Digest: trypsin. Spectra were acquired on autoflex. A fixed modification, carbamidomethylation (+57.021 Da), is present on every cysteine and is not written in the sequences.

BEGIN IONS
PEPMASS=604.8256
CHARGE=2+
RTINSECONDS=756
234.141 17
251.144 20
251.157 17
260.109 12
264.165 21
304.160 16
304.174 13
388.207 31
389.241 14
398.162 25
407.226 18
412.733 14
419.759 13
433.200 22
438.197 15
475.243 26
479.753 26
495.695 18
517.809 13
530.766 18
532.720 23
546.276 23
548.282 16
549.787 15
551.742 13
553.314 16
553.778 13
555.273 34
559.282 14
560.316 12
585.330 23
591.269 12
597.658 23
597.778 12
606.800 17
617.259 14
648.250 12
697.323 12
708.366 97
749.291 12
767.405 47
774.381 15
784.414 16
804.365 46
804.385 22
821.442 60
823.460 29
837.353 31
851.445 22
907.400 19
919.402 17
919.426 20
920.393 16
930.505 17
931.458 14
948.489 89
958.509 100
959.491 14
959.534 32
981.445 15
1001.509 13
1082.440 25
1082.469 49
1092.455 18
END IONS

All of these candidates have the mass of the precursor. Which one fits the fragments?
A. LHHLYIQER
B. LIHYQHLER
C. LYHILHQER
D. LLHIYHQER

The answer is A. Matched b and y ions per candidate: 7 for A, 2 for B, 2 for C and 2 for D.

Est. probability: 99%
Peaks accounted for: y2 = 304.16 | y5 = 708.37 | y6 = 821.44 | y7 = 958.51 | y7++ = 479.75 | y8++ = 548.28 | b2 = 251.14 | b3 = 388.21